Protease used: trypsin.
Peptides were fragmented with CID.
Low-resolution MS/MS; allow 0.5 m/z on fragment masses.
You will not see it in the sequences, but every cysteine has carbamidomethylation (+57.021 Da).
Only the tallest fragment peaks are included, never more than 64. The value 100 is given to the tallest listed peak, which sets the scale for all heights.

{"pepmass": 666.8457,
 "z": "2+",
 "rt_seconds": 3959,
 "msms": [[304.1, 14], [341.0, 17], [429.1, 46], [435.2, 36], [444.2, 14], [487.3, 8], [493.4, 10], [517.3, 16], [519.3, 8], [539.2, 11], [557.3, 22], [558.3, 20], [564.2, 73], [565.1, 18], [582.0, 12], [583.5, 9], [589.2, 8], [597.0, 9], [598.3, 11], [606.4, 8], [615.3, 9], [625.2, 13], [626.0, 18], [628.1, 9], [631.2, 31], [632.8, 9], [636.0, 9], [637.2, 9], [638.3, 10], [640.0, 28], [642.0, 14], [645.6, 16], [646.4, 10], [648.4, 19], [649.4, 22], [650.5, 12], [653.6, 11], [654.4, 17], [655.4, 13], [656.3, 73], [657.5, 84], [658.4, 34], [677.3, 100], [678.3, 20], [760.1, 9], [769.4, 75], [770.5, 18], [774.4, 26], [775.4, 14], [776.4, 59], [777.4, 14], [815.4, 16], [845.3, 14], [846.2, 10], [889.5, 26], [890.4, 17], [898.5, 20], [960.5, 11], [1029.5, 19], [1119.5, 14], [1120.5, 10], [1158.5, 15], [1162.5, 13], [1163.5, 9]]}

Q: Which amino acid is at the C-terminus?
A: The residue is arginine (R).

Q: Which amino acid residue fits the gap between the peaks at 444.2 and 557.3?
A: The gap is 113.1, which matches leucine or isoleucine (L/I), residue mass 113.1.

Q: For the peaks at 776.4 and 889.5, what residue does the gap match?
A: The step is 113.1; leucine or isoleucine (L/I) has residue mass 113.1 and matches it.

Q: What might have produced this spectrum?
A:
* GISDALVLEMER (near certain)

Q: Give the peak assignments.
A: 304.1 -> y(2), 435.2 -> y(3), 444.2 -> b(5), 539.2 -> b(6)-H2O, 557.3 -> b(6), 564.2 -> y(4), 565.1 -> y(4) isotope, 638.3 -> b(7)-H2O or y(11)^2+, 656.3 -> b(7), 657.5 -> p-H2O^2+, 677.3 -> y(5), 678.3 -> y(5) isotope, 769.4 -> b(8), 770.5 -> b(8) isotope, 776.4 -> y(6), 777.4 -> y(6) isotope, 889.5 -> y(7), 890.4 -> y(7) isotope, 898.5 -> b(9), 960.5 -> y(8), 1029.5 -> b(10), 1158.5 -> b(11), 1162.5 -> y(10), 1163.5 -> y(10) isotope

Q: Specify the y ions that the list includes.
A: y2, y3, y4, y5, y6, y7, y8 and y10.

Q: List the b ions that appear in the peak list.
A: b5, b6, b7, b8, b9, b10 and b11.

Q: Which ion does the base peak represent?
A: m/z 677.3: y(5), the last 5 residues (LEMER), charge 1+.

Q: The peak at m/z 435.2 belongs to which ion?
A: What appears at m/z 435.2 is y(3), namely the last 3 residues (MER), charge 1+.